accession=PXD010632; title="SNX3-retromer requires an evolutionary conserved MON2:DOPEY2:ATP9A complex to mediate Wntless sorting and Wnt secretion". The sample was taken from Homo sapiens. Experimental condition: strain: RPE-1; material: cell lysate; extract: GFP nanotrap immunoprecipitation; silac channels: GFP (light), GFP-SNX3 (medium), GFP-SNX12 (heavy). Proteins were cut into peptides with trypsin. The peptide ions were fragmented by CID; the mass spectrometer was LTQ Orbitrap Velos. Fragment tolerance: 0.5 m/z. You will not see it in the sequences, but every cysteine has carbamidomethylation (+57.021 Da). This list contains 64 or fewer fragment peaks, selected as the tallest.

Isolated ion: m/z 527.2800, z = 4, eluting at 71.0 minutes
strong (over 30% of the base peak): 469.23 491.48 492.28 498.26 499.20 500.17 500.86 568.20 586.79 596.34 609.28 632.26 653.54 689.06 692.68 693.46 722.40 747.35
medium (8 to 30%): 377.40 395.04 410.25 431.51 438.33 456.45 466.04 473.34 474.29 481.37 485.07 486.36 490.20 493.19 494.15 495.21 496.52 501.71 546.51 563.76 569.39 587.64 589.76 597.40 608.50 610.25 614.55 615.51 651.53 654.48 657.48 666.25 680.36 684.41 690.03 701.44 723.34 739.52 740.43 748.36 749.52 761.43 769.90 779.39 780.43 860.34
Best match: R(+10.01)VEDVLGK(+8.01)GWENHVEGQK(+8.01) 99%
Modified residues: a heavy SILAC label on R1, a heavy SILAC label on K8 and a heavy SILAC label on K18; Backbone bonds with an ion: 7 of 17; Source protein: Cytoplasmic dynein 1 heavy chain 1 (DYNC1H1, Q14204); Protein positions: 664-681; Residues the ladder does not order: R1-V5, G9-N12, E15-K18
Peak identities:
469.23: y(4)
568.20: y(5)
596.34: y(10)^2+
749.52: y(13)^2+
500.17: y(13)^3+
609.28: b(5)
722.40: b(6)
779.39: b(7)
701.44: b(12)^2+
769.90: b(13)^2+
610.25: b(5) M+1
723.34: b(6) M+1
780.43: b(7) M+1